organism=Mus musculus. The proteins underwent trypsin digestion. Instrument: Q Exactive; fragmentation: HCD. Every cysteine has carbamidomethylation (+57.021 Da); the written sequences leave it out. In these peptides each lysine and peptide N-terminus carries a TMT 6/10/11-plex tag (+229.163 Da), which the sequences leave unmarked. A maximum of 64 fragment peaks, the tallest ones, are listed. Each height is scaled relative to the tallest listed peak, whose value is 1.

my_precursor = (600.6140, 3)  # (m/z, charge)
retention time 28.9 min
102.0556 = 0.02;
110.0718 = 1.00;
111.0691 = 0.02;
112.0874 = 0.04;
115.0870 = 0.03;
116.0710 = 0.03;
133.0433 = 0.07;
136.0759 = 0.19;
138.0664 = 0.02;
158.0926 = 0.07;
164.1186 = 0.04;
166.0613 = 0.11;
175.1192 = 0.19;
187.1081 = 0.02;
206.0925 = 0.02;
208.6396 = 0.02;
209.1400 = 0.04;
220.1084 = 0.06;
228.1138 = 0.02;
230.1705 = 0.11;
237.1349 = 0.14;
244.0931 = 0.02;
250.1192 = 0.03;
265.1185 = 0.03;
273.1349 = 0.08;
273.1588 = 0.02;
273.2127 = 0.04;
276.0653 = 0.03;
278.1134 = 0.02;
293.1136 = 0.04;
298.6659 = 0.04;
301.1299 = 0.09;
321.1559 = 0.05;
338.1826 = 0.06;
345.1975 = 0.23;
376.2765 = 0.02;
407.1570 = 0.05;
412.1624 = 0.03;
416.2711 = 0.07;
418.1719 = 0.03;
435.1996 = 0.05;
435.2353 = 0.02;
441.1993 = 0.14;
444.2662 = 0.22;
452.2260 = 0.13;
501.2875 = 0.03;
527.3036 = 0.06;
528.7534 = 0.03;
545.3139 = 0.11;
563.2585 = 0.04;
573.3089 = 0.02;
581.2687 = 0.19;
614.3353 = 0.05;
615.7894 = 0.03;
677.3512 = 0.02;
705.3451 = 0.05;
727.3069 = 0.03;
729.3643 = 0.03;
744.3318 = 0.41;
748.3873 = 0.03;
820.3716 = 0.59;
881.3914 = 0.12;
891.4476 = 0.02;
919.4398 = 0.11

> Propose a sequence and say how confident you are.
DVTCDVHYENYR
ID confidence: 99%

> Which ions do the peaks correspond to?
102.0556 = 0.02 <Imm-E>;
110.0718 = 1.00 <Imm-H>;
111.0691 = 0.02 <unassigned>;
112.0874 = 0.04 <Imm-R-NH3>;
115.0870 = 0.03 <unassigned>;
116.0710 = 0.03 <unassigned>;
133.0433 = 0.07 <Imm-C(cam)>;
136.0759 = 0.19 <Imm-Y>;
138.0664 = 0.02 <unassigned>;
158.0926 = 0.07 <y1-NH3>;
164.1186 = 0.04 <unassigned>;
166.0613 = 0.11 <unassigned>;
175.1192 = 0.19 <y1>;
187.1081 = 0.02 <unassigned>;
206.0925 = 0.02 <unassigned>;
208.6396 = 0.02 <unassigned>;
209.1400 = 0.04 <int(VH-CO)>;
220.1084 = 0.06 <unassigned>;
228.1138 = 0.02 <unassigned>;
230.1705 = 0.11 <tag ion>;
237.1349 = 0.14 <int(VH)>;
244.0931 = 0.02 <int(EN)>;
250.1192 = 0.03 <int(NY-CO)>;
265.1185 = 0.03 <int(YE-CO)>;
273.1349 = 0.08 <int(HY-CO)>;
273.1588 = 0.02 <unassigned>;
273.2127 = 0.04 <unassigned>;
276.0653 = 0.03 <int(CD)>;
278.1134 = 0.02 <int(NY)>;
293.1136 = 0.04 <int(YE)>;
298.6659 = 0.04 <unassigned>;
301.1299 = 0.09 <int(HY)>;
321.1559 = 0.05 <y2-NH3>;
338.1826 = 0.06 <y2>;
345.1975 = 0.23 <b1>;
376.2765 = 0.02 <unassigned>;
407.1570 = 0.05 <int(YEN)>;
412.1624 = 0.03 <unassigned>;
416.2711 = 0.07 <a2>;
418.1719 = 0.03 <unassigned>;
435.1996 = 0.05 <y3-NH3>;
435.2353 = 0.02 <unassigned>;
441.1993 = 0.14 <y6^2>;
444.2662 = 0.22 <b2>;
452.2260 = 0.13 <y3>;
501.2875 = 0.03 <unassigned>;
527.3036 = 0.06 <b3-H2O>;
528.7534 = 0.03 <b7^2>;
545.3139 = 0.11 <b3>;
563.2585 = 0.04 <y4-H2O>;
573.3089 = 0.02 <unassigned>;
581.2687 = 0.19 <y4>;
614.3353 = 0.05 <unassigned>;
615.7894 = 0.03 <unassigned>;
677.3512 = 0.02 <a4>;
705.3451 = 0.05 <b4>;
727.3069 = 0.03 <y5-NH3>;
729.3643 = 0.03 <unassigned>;
744.3318 = 0.41 <y5>;
748.3873 = 0.03 <unassigned>;
820.3716 = 0.59 <b5>;
881.3914 = 0.12 <y6>;
891.4476 = 0.02 <a6>;
919.4398 = 0.11 <b6>

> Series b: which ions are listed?
b1, b2, b3, b4, b5, b6 and b7.